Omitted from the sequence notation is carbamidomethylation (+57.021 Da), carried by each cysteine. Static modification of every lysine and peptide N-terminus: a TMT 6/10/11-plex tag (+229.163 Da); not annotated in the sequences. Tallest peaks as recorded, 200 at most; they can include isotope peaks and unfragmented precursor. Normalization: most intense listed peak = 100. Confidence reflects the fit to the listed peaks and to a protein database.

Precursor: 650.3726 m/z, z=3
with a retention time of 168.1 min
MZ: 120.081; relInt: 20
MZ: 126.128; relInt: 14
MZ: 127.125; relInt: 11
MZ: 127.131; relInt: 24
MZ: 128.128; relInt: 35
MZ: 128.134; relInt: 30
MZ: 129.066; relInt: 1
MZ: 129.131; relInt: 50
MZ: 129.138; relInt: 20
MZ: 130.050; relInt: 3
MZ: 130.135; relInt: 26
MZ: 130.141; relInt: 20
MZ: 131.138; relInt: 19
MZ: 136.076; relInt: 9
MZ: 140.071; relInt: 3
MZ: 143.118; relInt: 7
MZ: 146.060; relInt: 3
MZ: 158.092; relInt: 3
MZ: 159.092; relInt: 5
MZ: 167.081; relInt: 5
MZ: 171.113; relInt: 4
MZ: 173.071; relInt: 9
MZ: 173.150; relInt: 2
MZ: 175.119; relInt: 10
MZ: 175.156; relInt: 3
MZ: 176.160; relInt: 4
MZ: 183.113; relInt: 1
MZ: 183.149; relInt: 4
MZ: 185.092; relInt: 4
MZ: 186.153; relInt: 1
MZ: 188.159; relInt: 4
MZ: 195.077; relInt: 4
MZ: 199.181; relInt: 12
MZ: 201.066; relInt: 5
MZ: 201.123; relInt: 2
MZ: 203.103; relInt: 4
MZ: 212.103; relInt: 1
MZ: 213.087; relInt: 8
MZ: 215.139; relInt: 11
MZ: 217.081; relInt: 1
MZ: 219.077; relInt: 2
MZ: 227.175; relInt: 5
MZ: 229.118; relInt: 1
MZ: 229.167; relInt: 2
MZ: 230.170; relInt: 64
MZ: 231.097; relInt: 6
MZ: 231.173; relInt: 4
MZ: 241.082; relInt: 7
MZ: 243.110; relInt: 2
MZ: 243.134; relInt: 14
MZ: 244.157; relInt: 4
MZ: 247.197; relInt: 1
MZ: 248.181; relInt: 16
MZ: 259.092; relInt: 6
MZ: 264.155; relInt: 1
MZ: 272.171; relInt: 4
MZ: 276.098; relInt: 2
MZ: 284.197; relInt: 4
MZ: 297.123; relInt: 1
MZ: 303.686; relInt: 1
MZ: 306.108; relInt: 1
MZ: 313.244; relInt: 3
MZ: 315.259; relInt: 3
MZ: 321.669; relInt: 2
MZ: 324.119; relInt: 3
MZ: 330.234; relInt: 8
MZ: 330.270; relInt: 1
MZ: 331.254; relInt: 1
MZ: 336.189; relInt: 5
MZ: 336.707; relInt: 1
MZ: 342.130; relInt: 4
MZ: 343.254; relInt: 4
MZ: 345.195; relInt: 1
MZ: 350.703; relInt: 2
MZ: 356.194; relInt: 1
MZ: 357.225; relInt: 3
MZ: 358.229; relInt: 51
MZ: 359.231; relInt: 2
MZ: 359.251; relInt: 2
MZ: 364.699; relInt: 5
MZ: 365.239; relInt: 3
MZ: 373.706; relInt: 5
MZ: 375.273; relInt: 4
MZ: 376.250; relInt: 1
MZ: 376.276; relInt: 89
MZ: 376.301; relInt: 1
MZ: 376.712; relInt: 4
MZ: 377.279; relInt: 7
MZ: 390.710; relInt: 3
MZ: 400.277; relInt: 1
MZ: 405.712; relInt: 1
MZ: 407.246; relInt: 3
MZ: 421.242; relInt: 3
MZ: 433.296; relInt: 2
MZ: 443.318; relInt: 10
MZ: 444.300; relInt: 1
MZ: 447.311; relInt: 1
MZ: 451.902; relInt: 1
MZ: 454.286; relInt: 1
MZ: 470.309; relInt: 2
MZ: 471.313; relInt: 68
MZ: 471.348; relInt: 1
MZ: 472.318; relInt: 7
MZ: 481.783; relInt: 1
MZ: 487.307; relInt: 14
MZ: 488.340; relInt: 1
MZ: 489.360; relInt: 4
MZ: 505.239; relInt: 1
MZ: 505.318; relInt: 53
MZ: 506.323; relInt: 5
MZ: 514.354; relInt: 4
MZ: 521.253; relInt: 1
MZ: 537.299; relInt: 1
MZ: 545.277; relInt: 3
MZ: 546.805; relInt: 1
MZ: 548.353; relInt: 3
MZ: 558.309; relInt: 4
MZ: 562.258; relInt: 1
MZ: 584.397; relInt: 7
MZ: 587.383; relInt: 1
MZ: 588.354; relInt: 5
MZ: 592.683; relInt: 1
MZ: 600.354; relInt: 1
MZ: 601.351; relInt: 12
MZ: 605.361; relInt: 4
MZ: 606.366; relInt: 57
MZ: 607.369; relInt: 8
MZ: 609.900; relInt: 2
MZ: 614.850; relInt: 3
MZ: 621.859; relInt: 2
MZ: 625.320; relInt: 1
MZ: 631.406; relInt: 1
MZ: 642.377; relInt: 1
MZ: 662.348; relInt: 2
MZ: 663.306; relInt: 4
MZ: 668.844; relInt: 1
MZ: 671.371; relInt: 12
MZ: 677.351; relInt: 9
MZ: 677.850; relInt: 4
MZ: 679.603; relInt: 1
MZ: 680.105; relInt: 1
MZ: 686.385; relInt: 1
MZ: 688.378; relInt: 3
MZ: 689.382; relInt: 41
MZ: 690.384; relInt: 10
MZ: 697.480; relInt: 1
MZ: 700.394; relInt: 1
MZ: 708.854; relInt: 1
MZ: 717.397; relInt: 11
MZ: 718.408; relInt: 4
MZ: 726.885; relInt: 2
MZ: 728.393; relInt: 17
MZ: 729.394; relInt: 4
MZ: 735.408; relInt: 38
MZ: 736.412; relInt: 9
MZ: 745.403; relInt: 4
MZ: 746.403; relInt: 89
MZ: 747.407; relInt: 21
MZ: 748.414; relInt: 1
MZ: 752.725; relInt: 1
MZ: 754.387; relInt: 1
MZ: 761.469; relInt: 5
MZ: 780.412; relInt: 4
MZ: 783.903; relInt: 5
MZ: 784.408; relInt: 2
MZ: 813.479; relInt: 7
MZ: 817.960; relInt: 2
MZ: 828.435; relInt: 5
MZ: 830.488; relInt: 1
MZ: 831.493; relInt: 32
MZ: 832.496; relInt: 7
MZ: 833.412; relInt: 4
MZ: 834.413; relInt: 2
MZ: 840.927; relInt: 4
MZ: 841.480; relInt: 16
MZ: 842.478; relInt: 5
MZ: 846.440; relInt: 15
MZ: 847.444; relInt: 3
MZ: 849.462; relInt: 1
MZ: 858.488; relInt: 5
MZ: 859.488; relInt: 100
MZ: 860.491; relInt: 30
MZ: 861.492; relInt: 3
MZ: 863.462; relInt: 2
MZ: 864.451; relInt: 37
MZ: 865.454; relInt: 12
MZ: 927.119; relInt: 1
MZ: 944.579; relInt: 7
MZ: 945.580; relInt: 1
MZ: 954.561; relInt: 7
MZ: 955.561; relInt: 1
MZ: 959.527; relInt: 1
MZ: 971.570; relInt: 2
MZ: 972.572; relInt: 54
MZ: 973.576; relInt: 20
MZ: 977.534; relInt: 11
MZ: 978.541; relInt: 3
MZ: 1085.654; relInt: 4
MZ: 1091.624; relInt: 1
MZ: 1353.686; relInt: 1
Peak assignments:
859.488 → b5
376.276 → y1
746.403 → b4
471.313 → b2
230.170 → whole tag
606.366 → y3
972.572 → b6
505.318 → y2
358.229 → b1
129.131 → reporter
689.382 → b3
735.408 → y4
864.451 → y5
128.128 → reporter
831.493 → a5
128.134 → reporter
860.491 → b5 isotope
130.135 → reporter
127.131 → reporter
747.407 → b4 isotope
129.138 → reporter
130.141 → reporter
973.576 → b6 isotope
131.138 → reporter
728.393 → b4-H2O
841.480 → b5-H2O
846.440 → y5-H2O
126.128 → reporter
487.307 → y2-H2O
243.134 → internal IE
199.181 → internal LL-CO
865.454 → y5 isotope
671.371 → b3-H2O
977.534 → y6
717.397 → y4-H2O
127.125 → reporter
215.139 → internal IE-CO
690.384 → b3 isotope
443.318 → a2
736.412 → y4 isotope
607.369 → y3 isotope
330.234 → a1
213.087 → internal ET-H2O
377.279 → y1 isotope
954.561 → b6-H2O
944.579 → a6
241.082 → internal EE-H2O
472.318 → b2 isotope
832.496 → a5 isotope
143.118 → internal GL-CO
231.097 → internal ET
259.092 → internal EE
506.323 → y2 isotope
842.478 → b5-H2O isotope
159.092 → immonium W
227.175 → internal LL
588.354 → y3-H2O
171.113 → internal GL
284.197 → internal GLL
718.408 → a4
203.103 → internal ET-CO
231.173 → whole tag isotope
729.394 → b4-H2O isotope
1085.654 → b7
244.157 → y2-H2O 2+
978.541 → y6 isotope
847.444 → y5-H2O isotope
861.492 → b5 2nd isotope
276.098 → internal W(+31.99)G
359.251 → y1-NH3
359.231 → b1 isotope
621.859 → y9-H2O 2+
945.580 → a6 isotope
537.299 → y7-NH3 2+
955.561 → b6-H2O isotope
959.527 → y6-H2O
454.286 → b2-NH3
748.414 → b4 2nd isotope
303.686 → y3 2+
Match: QLW(+31.99)GLLIEETEK
Certainty: 90%
Modifications: dioxidation on W3; Formula: C83[13C]8H147N17[15N]2O27; Share of listed intensity explained: 80%; Cleavages seen: 11 of 11; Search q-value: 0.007; Protein's organism: Homo sapiens; Observed mass: 1948.096 Da

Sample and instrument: Species of origin: Homo sapiens. Protein digestion was performed with trypsin. Instrument: Q Exactive (fragmentation by HCD).